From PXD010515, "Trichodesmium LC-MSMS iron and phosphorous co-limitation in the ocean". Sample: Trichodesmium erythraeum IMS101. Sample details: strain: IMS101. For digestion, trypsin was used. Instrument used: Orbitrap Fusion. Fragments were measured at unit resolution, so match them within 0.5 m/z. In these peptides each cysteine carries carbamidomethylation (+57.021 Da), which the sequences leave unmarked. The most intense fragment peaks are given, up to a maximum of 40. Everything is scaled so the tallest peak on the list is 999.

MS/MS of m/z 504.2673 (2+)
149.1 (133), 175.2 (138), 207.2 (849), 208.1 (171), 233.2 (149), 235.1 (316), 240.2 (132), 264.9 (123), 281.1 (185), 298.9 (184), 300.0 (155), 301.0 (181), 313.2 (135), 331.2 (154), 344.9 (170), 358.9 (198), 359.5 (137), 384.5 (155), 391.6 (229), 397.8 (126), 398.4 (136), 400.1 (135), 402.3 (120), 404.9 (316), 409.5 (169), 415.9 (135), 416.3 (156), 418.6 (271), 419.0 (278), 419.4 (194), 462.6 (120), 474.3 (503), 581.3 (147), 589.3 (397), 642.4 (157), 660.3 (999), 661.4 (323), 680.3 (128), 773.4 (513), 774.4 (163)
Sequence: SFIADGNKR [firm]
Error: +0.5 ppm; Intensity explained: 46%; Bond coverage: 5 of 8; Source protein: Phycobilisome protein (Tery_0984, Q117G0); Protein positions: 29-37; Residues the ladder does not order: S1-F2, G6-K8
Identified fragments:
660.3	y(6)
207.2	a(2)
773.4	y(7)
474.3	y(4)
589.3	y(5)
661.4	y(6) M+1
235.1	b(2)
774.4	y(7) M+1
642.4	y(6)-18
175.2	y(1)